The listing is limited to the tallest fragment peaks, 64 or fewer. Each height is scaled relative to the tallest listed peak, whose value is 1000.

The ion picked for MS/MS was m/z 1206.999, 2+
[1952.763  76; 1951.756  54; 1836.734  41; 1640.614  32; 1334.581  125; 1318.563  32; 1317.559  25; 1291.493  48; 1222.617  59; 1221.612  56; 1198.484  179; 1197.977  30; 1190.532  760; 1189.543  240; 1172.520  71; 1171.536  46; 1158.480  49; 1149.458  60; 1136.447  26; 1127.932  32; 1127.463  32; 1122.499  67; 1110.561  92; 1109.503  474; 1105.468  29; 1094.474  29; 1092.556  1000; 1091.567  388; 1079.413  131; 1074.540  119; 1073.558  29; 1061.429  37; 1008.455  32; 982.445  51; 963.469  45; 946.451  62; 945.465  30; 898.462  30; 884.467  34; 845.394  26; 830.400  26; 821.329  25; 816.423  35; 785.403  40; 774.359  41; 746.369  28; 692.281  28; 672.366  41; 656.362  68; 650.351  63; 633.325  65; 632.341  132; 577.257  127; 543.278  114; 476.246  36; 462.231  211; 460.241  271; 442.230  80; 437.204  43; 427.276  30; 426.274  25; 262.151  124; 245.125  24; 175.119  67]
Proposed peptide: RASVC(+57.02)AEAYNPDEEEDDAESR, high, 99%
Mods: carbamidomethylation on C5 | Elemental formula: C95H145N29O43S | Calculated mass: 2411.9772 Da | Share of listed intensity explained: 23% | Backbone bonds with an ion: 11 of 20 | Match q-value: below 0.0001 | Protein: cAMP-dependent protein kinase type II-beta regulatory subunit (Prkar2b, P31324) | Neutral mass: 2411.983 Da | Order taken from the database: R1-E7, P11-D12, A18-E19
Assigned peaks: 175.119 is y1, 245.125 is y2-NH3, 262.151 is y2, 462.231 is y4, 577.257 is y5, 692.281 is y6, 774.359 is b7, 821.329 is y7, 845.394 is b8, 1008.455 is b9, 1079.413 is y9, 1105.468 is b10-NH3, 1122.499 is b10, 1198.484 is p-NH3++, 1291.493 is y11, 1317.559 is b12-NH3, 1318.563 is b12-NH3 M+1, 1334.581 is b12, 1836.734 is b16, 1951.756 is b17, 1952.763 is b17 M+1

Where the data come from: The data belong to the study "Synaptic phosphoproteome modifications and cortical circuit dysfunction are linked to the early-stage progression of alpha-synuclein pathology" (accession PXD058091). The sample derives from Mus musculus. Experimental condition: strain: C57; material: sensorimotor cortex homogenate; treatment: alpha-synuclein preformed fibrils; time: 3 months post-injection; extract: phosphopeptide enrichment (PolyMAC). Enzymatic digestion was performed using trypsin. Peptides were fragmented with HCD and the spectra were recorded on Orbitrap Fusion Lumos.